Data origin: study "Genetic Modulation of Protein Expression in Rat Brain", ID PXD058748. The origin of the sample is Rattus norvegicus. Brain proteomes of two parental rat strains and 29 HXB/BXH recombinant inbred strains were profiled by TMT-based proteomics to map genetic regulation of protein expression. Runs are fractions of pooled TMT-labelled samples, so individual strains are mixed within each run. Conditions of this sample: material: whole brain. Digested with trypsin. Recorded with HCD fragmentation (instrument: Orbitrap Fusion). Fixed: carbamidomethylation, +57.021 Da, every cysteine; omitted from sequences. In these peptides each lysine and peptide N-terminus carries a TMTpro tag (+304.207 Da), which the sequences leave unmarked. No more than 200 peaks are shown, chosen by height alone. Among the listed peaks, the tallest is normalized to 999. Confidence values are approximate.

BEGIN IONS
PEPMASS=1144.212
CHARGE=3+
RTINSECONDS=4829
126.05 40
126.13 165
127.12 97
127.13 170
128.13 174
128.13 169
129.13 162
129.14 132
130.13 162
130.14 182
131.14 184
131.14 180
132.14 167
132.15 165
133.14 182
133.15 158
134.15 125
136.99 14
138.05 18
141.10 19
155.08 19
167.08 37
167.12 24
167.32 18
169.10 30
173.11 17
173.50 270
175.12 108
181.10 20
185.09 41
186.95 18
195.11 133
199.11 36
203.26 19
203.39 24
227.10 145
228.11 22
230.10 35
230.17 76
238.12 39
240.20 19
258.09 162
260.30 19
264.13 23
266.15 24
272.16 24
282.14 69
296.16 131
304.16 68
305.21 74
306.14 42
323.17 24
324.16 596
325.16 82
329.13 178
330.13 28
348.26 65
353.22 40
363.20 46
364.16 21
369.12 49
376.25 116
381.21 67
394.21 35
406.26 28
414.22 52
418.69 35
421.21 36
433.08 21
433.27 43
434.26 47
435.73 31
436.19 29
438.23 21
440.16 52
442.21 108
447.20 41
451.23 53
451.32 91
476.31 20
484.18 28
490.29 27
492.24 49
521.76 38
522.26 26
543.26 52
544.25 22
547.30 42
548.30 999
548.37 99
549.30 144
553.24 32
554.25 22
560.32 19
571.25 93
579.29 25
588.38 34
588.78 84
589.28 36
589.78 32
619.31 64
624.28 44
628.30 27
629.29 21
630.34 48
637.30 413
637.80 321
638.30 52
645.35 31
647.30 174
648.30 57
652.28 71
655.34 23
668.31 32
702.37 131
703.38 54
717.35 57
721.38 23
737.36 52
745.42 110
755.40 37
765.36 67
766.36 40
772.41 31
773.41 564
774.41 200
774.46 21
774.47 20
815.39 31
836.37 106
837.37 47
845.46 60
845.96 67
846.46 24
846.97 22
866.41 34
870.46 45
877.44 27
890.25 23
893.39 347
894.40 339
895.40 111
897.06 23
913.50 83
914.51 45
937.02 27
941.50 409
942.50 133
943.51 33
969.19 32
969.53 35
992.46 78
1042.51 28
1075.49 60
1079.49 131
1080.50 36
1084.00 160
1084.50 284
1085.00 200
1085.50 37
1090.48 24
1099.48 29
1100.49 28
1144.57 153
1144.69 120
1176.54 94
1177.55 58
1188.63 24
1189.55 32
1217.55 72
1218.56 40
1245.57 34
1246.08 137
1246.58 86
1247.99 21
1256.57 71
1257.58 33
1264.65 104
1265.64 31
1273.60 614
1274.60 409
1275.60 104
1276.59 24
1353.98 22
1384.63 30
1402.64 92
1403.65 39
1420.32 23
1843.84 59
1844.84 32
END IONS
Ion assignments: 175.12 is y1, 304.16 is y2, 451.23 is y3, 579.29 is y4, 836.37 is y6, 418.69 is y6^2, 893.39 is y7, 447.20 is y7^2, 992.46 is y8, 1079.49 is y9, 1176.54 is y10, 588.78 is y10^2, 1273.60 is y11, 637.30 is y11^2, 1402.64 is y12, 1843.84 is y16, 1084.00 is y19^2, 1245.57 is y22^2, 376.25 is b1, 433.27 is b2, 548.30 is b3, 645.35 is b4, 702.37 is b5, 773.41 is b6, 870.46 is b7, 941.50 is b8, 1264.65 is b11, 1256.57 is y11-NH3, 628.30 is y11-H2O^2, 1384.63 is y12-H2O, 1075.49 is y19-NH3^2, 755.40 is b6-H2O, 348.26 is a1, 745.42 is a6, 913.50 is a8, 141.10 is int AP-CO, 155.08 is int PG, 167.08 is int PS-H2O, 167.12 is int PP-CO, 169.10 is int AP, 185.09 is int PS, 195.11 is int PP, 199.11 is int PE-CO, 227.10 is int PE, 230.10 is int PC-CO, 258.09 is int PC, 264.13 is int PPS-H2O, 266.15 is int PAP, 282.14 is int PPS, 306.14 is int PPE-H2O, 323.17 is int PGAP, 324.16 is int PPE, 329.13 is int PCA, 363.20 is int PAPP, 381.21 is int PPSV, 394.21 is int PGAPA, 421.21 is int PPEP, 438.23 is int PPSVG, 442.21 is int PCAL, 484.18 is int PEPC, 492.24 is int PAPPE, 571.25 is int PCALE, 647.30 is int PPEPPE, 652.28 is int PPEPCA, 668.31 is int PEPCAL, 305.21 is intact tag, 126.13 is tag reporter, 127.12 is tag reporter, 127.13 is tag reporter, 128.13 is tag reporter, 128.13 is tag reporter, 129.13 is tag reporter, 129.14 is tag reporter, 130.13 is tag reporter, 130.14 is tag reporter, 131.14 is tag reporter, 131.14 is tag reporter, 132.14 is tag reporter, 132.15 is tag reporter, 133.14 is tag reporter, 133.15 is tag reporter, 134.15 is tag reporter, 228.11 is int PE iso1, 325.16 is int PPE iso1, 330.13 is int PCA iso1, 549.30 is b3 iso1, 589.28 is y10^2 iso1, 589.78 is y10^2 iso2, 637.80 is y11^2 iso1, 638.30 is y11^2 iso2, 648.30 is int PPEPPE iso1, 703.38 is b5 iso1, 774.41 is b6 iso1, 837.37 is y6 iso1, 894.40 is y7 iso1, 895.40 is y7 iso2, 914.51 is a8 iso1, 942.50 is b8 iso1, 943.51 is b8 iso2, 1080.50 is y9 iso1, 1084.50 is y19^2 iso1, 1085.00 is y19^2 iso2, 1085.50 is y19^2 iso3, 1177.55 is y10 iso1, 1257.58 is y11-NH3 iso1, 1265.64 is b11 iso1, 1274.60 is y11 iso1, 1275.60 is y11 iso2, 1403.65 is y12 iso1, 1844.84 is y16 iso1
Candidates, best first:
#1 AGDPGAPAPPEPPEPCALEPPSVGPCQFER - near certain
Modified residues: only the fixed ones | Formula: C144[13C]7H229N37[15N]2O48S2 | Backbone bonds with an ion: 21 of 29 | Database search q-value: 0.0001 | From protein: Matrix remodeling associated 7 (Mxra7, A0ABK0M2I8) | Species: Rattus norvegicus